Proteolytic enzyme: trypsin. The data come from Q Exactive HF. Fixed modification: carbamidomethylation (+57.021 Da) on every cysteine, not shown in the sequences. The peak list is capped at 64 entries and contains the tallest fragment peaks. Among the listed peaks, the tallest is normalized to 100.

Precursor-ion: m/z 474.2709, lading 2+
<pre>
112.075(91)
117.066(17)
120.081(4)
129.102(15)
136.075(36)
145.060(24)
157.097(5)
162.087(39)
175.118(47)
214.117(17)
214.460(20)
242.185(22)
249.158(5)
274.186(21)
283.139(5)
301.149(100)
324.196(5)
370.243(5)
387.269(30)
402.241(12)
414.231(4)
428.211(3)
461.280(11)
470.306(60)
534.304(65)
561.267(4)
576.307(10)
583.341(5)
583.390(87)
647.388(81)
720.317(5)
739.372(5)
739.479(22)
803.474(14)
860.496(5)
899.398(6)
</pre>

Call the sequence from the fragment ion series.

With m/z 474.2709 and charge 2+, the precursor has a neutral mass of 946.527 Da.

y series, read from the C-terminus, starting from water plus a proton (19.018):
y1 175.118: +156.100 = R
y2 274.186: +99.068 = V
y3 387.269: +113.083 = L/I
y4 534.304: +147.035 = M(+15.99)
y5 647.388: +113.084 = L/I
y(n) 803.474: +156.086 = perhaps R, or G + V (order unknown)
y(n) 860.496: +57.022 = G
Last y ion to MH+: 87.04 = S

The b series goes from the N-terminus, and its starting value is a proton (1.007):
b2 145.060: +144.053 = perhaps G + S (order unknown)
b(n) 301.149: +156.089 = perhaps R, or G + V (order unknown)
b(n) 414.231: +113.082 = L/I
b(n) 561.267: +147.036 = M(+15.99)
MH+ - H2O - last b ion: 368.26 = a gap of unknown composition

Sequence with mass gaps: SG[156.089]LM[Oxidation]LVR. Read L as L or I.

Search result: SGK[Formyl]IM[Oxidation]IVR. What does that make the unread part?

156.089: K[Formyl], 156.090 by calculation
Whole peptide: calculated 946.527 Da, measured 946.527.

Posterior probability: 0.90
Fragment assignments:
ion	m/z
a2	117.07
b2	145.06
y1	175.12
internal GK[Formyl]	214.12
y2	274.19
b3-H2O	283.14
b3	301.15
y5 2+	324.20
y3-NH3	370.24
y3	387.27
y6 2+	402.24
b4	414.23
y4-CH4SO	470.31
y4	534.30
b5	561.27
y5-CH4SO	583.39
y5	647.39
y6-CH4SO	739.48
y6	803.47
y7	860.50